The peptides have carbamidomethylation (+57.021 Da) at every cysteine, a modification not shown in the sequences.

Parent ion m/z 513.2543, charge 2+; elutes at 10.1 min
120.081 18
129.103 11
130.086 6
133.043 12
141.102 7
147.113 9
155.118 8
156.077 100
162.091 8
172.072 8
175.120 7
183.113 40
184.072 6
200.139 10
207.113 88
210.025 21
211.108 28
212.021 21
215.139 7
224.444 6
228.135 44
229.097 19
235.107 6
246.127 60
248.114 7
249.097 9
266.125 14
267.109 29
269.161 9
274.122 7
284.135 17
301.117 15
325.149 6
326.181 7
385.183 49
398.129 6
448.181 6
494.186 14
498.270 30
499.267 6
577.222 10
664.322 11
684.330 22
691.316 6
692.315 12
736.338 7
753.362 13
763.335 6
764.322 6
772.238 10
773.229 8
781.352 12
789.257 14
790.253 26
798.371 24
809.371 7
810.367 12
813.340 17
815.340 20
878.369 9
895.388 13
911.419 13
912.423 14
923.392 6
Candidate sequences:
- LNNGEITQH (99%)
Mods: none
Calculated monoisotopic mass: 1024.4938 Da
Error: +0.3 ppm
Explained intensity: 40%
Bonds covered: 7 of 8
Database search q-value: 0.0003
Protein's organism: Homo sapiens
Precursor neutral mass: 1024.494 Da
Order not fixed by the main ion series: G4-E5
Explained peaks:
120.081 18 ?
129.103 11 ?
130.086 6 ?
133.043 12 ?
141.102 7 ?
147.113 9 ?
155.118 8 ?
156.077 100 y1
162.091 8 ?
172.072 8 ?
175.120 7 ?
183.113 40 ?
184.072 6 ?
200.139 10 a2
207.113 88 ?
210.025 21 ?
211.108 28 b2-NH3
212.021 21 ?
215.139 7 ?
224.444 6 ?
228.135 44 b2
229.097 19 ?
235.107 6 ?
246.127 60 ?
248.114 7 ?
249.097 9 ?
266.125 14 y2-H2O
267.109 29 y2-NH3
269.161 9 ?
274.122 7 ?
284.135 17 y2
301.117 15 NGE internal
325.149 6 b3-NH3
326.181 7 ?
385.183 49 y3
398.129 6 ?
448.181 6 ?
494.186 14 ?
498.270 30 y4
499.267 6 ?
577.222 10 ?
664.322 11 ?
684.330 22 y6
691.316 6 ?
692.315 12 ?
736.338 7 ?
753.362 13 ?
763.335 6 ?
764.322 6 ?
772.238 10 ?
773.229 8 ?
781.352 12 y7-NH3
789.257 14 ?
790.253 26 ?
798.371 24 y7
809.371 7 ?
810.367 12 ?
813.340 17 ?
815.340 20 ?
878.369 9 ?
895.388 13 y8-NH3
911.419 13 ?
912.423 14 y8
923.392 6 ?

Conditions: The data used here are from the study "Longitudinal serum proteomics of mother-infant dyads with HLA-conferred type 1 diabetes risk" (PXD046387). Derived from Homo sapiens. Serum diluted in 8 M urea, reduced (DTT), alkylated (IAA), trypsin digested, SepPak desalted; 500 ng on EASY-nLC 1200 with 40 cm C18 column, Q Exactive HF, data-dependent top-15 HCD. Sample conditions: material: serum; clinical group: HLA-conferred type 1 diabetes risk; time: time of delivery. The protease used was trypsin. Recorded with HCD fragmentation (instrument: Q Exactive HF).